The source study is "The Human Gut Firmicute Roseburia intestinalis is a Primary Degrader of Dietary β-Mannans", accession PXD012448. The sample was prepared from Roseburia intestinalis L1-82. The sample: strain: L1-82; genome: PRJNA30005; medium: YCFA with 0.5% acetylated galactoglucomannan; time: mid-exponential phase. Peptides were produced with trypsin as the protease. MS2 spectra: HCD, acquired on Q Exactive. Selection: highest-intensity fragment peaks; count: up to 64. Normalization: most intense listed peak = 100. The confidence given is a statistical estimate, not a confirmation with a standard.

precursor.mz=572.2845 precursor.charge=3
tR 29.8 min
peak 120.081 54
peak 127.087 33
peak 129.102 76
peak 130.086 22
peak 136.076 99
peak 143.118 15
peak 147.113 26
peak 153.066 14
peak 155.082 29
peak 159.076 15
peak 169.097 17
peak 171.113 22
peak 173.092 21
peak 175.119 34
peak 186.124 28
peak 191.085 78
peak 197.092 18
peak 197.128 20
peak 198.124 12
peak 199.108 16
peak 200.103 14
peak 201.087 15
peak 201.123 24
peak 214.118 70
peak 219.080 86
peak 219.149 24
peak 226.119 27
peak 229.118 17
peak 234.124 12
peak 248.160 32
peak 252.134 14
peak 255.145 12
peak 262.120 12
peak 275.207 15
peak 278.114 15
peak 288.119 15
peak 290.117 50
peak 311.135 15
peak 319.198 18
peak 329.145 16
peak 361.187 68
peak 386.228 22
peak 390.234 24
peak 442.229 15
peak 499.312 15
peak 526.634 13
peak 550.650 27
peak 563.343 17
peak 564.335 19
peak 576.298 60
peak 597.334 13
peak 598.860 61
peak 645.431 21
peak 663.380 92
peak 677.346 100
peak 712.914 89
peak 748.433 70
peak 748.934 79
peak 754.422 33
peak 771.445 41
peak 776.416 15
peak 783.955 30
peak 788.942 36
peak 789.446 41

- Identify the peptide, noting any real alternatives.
  1) VNFVSDYNVTGEAATK [near certain]

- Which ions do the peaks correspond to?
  {"immonium F": 120.081, "y1-H2O": 129.102, "y1-NH3": 130.086, "immonium Y": 136.076, "y1": 147.113, "a2": 186.124, "b2-NH3": 197.092, "b2": 214.118, "y2": 248.160, "internal-TGE": 288.119, "y3": 319.198, "internal-GEAA": 329.145, "b3": 361.187, "y4": 390.234, "y6": 576.298, "y7": 677.346, "y8": 776.416}

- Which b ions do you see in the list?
  b2 and b3.

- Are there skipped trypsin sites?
  Zero.